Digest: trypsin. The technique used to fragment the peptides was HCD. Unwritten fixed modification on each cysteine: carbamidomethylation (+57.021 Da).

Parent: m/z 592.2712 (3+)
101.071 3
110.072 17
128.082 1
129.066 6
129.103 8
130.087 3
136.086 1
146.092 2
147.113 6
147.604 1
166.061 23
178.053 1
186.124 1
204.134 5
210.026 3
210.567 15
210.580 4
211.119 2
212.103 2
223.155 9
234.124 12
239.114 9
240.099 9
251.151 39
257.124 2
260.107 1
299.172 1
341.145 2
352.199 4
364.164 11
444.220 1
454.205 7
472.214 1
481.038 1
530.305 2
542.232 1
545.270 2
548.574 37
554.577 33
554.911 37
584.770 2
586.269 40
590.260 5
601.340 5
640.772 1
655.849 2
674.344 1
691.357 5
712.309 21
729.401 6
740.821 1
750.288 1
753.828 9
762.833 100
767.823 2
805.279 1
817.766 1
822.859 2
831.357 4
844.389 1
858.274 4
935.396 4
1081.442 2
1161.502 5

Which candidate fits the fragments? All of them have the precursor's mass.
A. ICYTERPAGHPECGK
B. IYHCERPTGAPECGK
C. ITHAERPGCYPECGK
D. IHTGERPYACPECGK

IHTGERPYACPECGK, labeled D. b and y ions matched in the spectrum: 5 for A, 5 for B, 7 for C and 11 for D.

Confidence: 99%
Peak assignments: y13++ 762.83; prec-H2O+++ 586.27; b2 251.15; y14+++ M+1 554.91; y14+++ 554.58; y12++ 712.31; imm. H 110.07; y3 364.16; a2 223.16; y13-H2O++ 753.83; int. HT 239.11; y1-H2O 129.10; y1 147.11; y2 204.13; y5 590.26; y14++ 831.36; b3 352.20; y1-NH3 130.09; int. HT-CO 211.12; y9 1081.44; b10-NH3++ 584.77; y6 750.29; y2-H2O 186.12; int. TGER 444.22